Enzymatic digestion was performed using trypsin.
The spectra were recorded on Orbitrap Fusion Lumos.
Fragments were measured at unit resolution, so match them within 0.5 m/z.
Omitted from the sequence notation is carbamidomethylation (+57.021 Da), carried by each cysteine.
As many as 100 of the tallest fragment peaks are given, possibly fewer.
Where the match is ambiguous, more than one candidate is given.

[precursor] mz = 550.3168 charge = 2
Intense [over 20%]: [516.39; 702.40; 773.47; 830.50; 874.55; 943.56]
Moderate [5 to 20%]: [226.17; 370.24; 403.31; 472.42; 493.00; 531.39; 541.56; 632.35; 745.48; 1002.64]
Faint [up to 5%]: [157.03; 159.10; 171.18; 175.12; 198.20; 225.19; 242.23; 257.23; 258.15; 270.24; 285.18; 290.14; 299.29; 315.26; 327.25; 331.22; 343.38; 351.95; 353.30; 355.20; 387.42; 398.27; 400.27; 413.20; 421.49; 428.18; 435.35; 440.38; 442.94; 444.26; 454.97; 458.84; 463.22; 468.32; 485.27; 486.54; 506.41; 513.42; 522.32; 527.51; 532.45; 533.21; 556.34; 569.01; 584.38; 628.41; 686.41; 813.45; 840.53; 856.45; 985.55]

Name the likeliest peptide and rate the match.
GVLGAWILDR
Estimated confidence: 99%

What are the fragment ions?
175.12 [y1], 242.23 [a3], 270.24 [b3], 290.14 [y2], 299.29 [a4], 327.25 [b4], 370.24 [a5], 398.27 [b5], 403.31 [y3], 472.42 [y8^2+], 516.39 [y4], 541.56 [prec-H2O^2+], 584.38 [b6], 702.40 [y5], 773.47 [y6], 830.50 [y7], 943.56 [y8]